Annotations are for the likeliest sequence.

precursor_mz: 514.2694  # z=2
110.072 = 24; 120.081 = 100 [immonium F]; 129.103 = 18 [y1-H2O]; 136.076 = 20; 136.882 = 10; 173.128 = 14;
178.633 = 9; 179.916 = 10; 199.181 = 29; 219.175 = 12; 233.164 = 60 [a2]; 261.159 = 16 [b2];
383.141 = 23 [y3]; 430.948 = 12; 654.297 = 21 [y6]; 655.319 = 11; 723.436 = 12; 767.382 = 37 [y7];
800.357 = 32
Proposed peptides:
- FILSLASC[Methylthio]K, probability 90%
Mods: methylthio (MMTS) blocking on C8; Calculated mass: 1026.5242 Da; Bond coverage: 3 of 8; From protein: RNA cytidine acetyltransferase (NAT10, Q9H0A0); Residues: 187-195; Taxon: Homo sapiens; Precursor neutral mass: 1026.524 Da

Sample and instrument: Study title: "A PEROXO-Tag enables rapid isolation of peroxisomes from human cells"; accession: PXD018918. Sample organism: Homo sapiens. The sample: strain: HEK293T; material: whole-cell lysate; extract: none (whole-cell digest); pool: Control-PEROXO and HA-PEROXO cells combined, high pH fractionated. Digestion enzyme: trypsin. Tandem mass spectra were obtained on Q Exactive HF-X.